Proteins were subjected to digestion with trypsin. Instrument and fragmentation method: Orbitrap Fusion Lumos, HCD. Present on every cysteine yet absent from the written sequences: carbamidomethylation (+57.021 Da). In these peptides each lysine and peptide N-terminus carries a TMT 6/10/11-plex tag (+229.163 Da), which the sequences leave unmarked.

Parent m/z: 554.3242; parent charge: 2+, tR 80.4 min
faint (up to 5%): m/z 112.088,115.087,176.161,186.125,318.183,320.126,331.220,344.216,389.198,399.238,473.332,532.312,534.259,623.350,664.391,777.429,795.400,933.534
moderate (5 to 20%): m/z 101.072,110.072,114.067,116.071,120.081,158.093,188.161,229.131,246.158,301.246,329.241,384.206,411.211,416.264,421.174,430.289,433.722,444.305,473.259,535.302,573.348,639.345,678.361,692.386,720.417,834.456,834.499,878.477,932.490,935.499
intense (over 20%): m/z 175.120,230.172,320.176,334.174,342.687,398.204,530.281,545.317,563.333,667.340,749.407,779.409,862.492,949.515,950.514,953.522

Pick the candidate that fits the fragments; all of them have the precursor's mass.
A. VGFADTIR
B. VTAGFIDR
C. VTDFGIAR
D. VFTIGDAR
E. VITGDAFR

Answer: C (VTDFGIAR). Counting the matched b and y ions gives 4 for A, 6 for B, 13 for C, 6 for D and 4 for E.

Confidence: almost certain
Fragment annotation: y5+ (563.333), b5+ (749.407), b3+ (545.317), y1+ (175.120), whole tag (230.172), y7+ (779.409), b6+ (862.492), y2-NH3+ (229.131), b1+ (329.241), a1+ (301.246), y1-NH3+ (158.093), imm. F (120.081), b4+ (692.386), a6+ (834.499), int TDFG (421.174), b2+ (430.289), y6+ (678.361), y2+ (246.158), y4+ (416.264), int FGI (318.183), b7+ (933.534), imm. R-NH3 (112.088), int DFG (320.126), a4+ (664.391), y4-NH3+ (399.238)